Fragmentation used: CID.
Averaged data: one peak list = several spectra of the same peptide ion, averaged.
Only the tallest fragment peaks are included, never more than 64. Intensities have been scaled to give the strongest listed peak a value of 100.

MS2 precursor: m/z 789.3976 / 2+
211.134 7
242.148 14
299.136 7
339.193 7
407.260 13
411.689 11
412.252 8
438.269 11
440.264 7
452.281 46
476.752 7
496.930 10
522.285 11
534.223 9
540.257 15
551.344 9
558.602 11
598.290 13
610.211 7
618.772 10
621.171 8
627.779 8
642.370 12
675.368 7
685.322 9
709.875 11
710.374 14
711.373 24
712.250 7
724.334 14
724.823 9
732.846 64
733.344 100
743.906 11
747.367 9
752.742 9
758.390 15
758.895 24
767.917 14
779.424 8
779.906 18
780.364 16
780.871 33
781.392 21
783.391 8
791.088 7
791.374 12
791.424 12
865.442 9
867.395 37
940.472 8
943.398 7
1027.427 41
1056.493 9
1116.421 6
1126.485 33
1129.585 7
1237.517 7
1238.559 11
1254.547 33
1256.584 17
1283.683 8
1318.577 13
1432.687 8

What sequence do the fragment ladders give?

The precursor appears at m/z 789.3976 with charge 2+; its neutral mass is 1576.781 Da.

In the y series, reading runs from the C-terminus and begins at water plus a proton (19.018):
y ion 407.260: +388.242 = a gap of unknown composition
y ion 522.285: +115.025 = D
y ion 780.364: +258.079 = tentatively E + E
y ion 867.395: +87.031 = S
y ion 1027.427: +160.032 = tentatively C + G, order unknown
y ion 1126.485: +99.058 = V
y ion 1254.547: +128.062 = Q
From the end of the y ladder to the whole peptide (MH+): 323.24 = a gap of unknown composition

b ladder as read from the N-terminus, with a proton (1.007) as the base:
b ion 452.281: +451.274 = a gap of unknown composition
b ion 551.344: +99.063 = V
b ion 711.373: +160.029 = tentatively C + G, order unknown
b ion 1056.493: +345.120 = a gap of unknown composition
b ion 1318.577: +262.084 = tentatively D + F, or M + M, order unknown
Whole peptide (MH+, less water) minus the last b ion: 241.20 = a gap of unknown composition

Given the precursor mass, the b ion at 1318.577 and the y ion at 407.260 break bonds that are 147.04 apart: F

These steps get as far as [323.24 Da]QV[160.029 Da]S[258.079 Da]DF[241.20 Da], leaving the gaps open.

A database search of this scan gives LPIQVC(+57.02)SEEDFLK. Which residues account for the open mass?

323.24: LPI, 323.221 by calculation
160.029: C(+57.02), 160.031 by calculation
258.079: EE, 258.085 by calculation
241.20: LK, 241.179 by calculation
The peptide's calculated mass is 1576.781 Da.

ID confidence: 0.99
Annotation:
* 242.148 = int. IQ
* 339.193 = int. PIQ
* 407.260 = y3
* 438.269 = int. PIQV
* 452.281 = b4
* 522.285 = y4
* 551.344 = b5
* 598.290 = int. PIQVC(+57.02)
* 618.772 = y10-H2O²⁺
* 627.779 = y10²⁺
* 685.322 = int. PIQVC(+57.02)S
* 711.373 = b6
* 724.334 = y12-NH3²⁺
* 732.846 = y12²⁺
* 733.344 = y12²⁺ M+1
* 780.364 = y6
* 780.871 = parent-NH3²⁺
* 867.395 = y7
* 1027.427 = y8
* 1056.493 = b9
* 1126.485 = y9
* 1237.517 = y10-NH3
* 1254.547 = y10
* 1318.577 = b11